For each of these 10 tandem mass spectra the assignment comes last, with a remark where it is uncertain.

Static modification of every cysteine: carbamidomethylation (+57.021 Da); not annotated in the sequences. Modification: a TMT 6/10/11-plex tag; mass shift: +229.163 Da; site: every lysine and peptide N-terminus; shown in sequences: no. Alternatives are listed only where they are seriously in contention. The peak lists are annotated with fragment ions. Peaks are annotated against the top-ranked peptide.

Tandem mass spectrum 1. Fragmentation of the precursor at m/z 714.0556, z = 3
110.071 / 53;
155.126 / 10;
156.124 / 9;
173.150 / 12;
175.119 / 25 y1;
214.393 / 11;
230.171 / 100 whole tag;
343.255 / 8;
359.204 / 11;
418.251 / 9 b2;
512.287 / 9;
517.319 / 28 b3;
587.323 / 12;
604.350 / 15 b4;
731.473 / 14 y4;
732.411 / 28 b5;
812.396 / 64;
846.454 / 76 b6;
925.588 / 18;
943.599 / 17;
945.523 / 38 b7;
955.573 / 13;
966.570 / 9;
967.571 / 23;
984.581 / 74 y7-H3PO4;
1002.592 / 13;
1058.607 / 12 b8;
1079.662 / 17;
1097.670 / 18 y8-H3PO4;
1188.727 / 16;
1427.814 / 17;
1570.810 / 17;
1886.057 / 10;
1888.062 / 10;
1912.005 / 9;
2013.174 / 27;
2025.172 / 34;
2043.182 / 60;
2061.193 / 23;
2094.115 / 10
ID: TSVSQNVIPSS(ph)AQKR
Certainty: 65%
Other possibilities: TSVSQNVIPS(ph)SAQKR (prob. 30%)
Localization is not certain.

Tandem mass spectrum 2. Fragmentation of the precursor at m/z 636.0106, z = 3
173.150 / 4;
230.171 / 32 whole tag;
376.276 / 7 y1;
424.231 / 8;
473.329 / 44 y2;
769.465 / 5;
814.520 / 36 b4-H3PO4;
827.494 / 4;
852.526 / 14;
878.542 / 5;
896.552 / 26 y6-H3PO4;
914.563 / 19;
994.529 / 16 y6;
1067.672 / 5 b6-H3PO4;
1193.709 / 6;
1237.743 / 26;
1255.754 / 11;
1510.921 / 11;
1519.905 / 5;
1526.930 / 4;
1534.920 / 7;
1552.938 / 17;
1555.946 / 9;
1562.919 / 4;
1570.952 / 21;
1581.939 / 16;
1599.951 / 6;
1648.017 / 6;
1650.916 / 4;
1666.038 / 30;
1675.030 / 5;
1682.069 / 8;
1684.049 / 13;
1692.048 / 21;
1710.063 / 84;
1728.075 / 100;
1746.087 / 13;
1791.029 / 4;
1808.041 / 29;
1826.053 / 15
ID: TKGS(ph)PRTS(ph)PK
Certainty: 75%
Other possibilities: TKGS(ph)PRT(ph)SPK (prob. 10%)
Localization is not certain.

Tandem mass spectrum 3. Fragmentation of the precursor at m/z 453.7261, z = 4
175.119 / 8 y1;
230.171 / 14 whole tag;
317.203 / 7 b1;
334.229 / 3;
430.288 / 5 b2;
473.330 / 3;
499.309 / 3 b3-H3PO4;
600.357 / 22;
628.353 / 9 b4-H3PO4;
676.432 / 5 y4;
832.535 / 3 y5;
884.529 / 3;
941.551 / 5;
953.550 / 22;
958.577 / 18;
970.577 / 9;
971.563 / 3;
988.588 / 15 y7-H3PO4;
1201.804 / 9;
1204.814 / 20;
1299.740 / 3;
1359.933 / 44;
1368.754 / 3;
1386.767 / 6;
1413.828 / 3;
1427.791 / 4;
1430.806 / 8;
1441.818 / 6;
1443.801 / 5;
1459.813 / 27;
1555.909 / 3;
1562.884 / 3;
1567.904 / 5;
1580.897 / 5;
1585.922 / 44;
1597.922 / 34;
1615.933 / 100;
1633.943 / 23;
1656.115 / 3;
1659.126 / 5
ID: SIS(ph)ESS(ph)RSGKR
Certainty: 55%
Other possibilities: SIS(ph)ES(ph)SRSGKR (prob. 35%)
Localization is not certain.

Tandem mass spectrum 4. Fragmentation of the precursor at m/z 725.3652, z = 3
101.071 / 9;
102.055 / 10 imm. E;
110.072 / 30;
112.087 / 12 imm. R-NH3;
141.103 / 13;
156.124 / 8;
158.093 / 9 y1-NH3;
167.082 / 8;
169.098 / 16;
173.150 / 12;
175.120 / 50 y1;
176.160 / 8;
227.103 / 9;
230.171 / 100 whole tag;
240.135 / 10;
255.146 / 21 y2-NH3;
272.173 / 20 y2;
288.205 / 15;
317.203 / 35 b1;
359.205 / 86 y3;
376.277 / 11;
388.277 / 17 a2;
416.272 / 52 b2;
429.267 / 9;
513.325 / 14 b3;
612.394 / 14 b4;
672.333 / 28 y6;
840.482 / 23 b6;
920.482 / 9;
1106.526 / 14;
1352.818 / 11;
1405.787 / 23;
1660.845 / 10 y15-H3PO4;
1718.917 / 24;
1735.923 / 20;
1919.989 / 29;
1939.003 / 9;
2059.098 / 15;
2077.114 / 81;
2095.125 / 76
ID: SVPVNNLPERS(ph)PTDSPR
Certainty: 98%
Other possibilities: none in contention
Modified residues: phosphorylation on S11
Mass error: +0.3 ppm
Stretches of unproven order: L7-S11, P12-D14

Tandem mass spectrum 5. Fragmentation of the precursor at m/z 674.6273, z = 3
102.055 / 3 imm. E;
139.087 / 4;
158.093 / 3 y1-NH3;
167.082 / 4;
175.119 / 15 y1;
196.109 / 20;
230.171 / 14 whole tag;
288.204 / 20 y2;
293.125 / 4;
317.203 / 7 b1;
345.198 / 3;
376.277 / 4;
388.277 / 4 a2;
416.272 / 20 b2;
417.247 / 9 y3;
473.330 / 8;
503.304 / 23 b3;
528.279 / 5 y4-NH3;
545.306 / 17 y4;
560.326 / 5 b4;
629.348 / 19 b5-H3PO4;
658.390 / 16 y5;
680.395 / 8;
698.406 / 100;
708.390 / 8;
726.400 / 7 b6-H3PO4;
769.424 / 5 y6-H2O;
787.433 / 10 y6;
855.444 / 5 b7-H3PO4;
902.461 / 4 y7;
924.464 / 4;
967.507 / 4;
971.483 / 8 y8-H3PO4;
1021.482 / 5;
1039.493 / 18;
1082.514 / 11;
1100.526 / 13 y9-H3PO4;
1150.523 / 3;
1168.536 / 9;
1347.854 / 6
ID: SVSGS(ph)PES(ph)DELQELR
Certainty: 99%
Other possibilities: none in contention
Modified residues: phosphorylation on S5 and phosphorylation on S8
Mass error: +0.3 ppm
Stretches of unproven order: S5-S8

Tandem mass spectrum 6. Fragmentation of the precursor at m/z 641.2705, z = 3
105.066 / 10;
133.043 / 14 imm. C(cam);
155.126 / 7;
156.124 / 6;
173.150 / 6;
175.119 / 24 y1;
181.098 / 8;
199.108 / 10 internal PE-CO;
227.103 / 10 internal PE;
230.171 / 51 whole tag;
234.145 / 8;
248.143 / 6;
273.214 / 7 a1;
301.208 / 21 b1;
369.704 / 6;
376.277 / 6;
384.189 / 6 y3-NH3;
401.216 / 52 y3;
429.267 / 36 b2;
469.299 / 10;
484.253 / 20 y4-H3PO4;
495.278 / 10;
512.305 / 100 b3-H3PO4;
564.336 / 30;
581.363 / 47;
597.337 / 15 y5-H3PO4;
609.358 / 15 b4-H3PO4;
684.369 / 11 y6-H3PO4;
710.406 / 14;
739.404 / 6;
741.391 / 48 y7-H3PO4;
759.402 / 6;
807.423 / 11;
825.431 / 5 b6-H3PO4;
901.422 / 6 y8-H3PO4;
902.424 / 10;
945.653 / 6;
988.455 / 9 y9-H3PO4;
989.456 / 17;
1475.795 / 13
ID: AQT(ph)PESCGSLT(ph)PER
Certainty: 99%
Other possibilities: none in contention
Modified residues: phosphorylation on T3 and phosphorylation on T11
Mass error: +0.2 ppm
Stretches of unproven order: T3-T11, P12-E13

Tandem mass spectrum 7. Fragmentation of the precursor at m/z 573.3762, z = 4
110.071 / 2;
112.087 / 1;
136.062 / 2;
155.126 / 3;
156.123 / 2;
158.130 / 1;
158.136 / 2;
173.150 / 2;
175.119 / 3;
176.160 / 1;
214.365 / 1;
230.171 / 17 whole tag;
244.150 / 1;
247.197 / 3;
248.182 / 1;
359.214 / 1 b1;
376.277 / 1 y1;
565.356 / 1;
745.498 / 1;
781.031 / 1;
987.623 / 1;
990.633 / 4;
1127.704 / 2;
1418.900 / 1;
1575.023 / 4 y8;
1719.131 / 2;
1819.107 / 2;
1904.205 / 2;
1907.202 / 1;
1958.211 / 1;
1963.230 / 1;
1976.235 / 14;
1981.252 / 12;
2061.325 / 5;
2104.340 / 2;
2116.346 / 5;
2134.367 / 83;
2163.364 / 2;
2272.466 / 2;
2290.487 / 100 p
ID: EKPKQKATSK
Certainty: 90%
Other possibilities: none in contention
Modified residues: only the fixed ones
Mass error: -0.1 ppm
Stretches of unproven order: P3-S9

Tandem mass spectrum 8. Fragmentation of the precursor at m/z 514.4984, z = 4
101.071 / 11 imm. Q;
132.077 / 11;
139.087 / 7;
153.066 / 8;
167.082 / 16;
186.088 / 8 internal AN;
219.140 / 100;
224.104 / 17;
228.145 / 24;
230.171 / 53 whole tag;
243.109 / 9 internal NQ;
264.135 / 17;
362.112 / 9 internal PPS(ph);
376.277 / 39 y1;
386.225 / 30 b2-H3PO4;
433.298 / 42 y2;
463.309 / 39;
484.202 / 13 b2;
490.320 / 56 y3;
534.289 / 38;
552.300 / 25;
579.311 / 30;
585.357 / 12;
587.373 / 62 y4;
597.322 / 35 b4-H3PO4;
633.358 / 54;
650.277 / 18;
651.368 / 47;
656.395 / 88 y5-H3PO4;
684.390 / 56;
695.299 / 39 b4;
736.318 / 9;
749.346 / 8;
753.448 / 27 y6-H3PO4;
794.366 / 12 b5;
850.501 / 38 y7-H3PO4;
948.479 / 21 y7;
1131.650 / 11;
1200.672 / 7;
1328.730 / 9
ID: SS(ph)PNVANQPPS(ph)PGGK
Certainty: 85%
Other possibilities: S(ph)SPNVANQPPS(ph)PGGK (prob. 10%)
Localization is not certain.
Modified residues: phosphorylation on S2 and phosphorylation on S11
Mass error: +0.2 ppm
Stretches of unproven order: S1-S2, P3-N4, A6-Q8, P9-S11

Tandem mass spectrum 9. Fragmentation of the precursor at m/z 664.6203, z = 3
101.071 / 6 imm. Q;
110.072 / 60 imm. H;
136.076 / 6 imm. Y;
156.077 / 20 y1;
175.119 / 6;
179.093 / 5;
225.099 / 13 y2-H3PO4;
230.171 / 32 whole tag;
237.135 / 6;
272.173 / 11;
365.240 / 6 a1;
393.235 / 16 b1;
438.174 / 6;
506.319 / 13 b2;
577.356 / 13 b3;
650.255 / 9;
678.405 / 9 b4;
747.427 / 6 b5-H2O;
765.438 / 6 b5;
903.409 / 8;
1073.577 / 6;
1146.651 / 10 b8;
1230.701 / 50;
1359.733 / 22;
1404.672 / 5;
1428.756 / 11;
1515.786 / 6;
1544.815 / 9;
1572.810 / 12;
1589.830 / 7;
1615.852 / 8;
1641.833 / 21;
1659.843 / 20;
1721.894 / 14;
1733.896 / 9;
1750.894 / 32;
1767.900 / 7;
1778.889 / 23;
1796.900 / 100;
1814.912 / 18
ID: YLATSQPRPDS(ph)SGS(ph)H
Certainty: 45%
Other possibilities: YLATSQPRPDSS(ph)GS(ph)H (prob. 35%); YLATSQPRPDS(ph)S(ph)GSH (prob. 15%)
Localization is not certain.

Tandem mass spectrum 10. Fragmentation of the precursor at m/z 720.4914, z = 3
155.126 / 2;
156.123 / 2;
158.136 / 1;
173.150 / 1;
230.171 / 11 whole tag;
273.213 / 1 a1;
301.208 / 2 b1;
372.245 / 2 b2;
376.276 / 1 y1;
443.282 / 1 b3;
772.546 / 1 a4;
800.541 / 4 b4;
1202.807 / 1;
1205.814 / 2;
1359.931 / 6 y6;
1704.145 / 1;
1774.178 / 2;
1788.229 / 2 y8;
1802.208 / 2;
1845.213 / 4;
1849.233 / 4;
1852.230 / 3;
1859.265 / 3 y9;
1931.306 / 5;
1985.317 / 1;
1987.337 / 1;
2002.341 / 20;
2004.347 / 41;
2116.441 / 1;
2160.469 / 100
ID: AAAKPKKATK
Certainty: 90%
Other possibilities: none in contention
Modified residues: only the fixed ones
Mass error: -0.7 ppm
Stretches of unproven order: P5-T9

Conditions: The sample was obtained from Homo sapiens. Proteolysis: trypsin. Analysis was carried out on Q Exactive HF-X. Charge deconvolution was applied to those fragments whose charge was readable.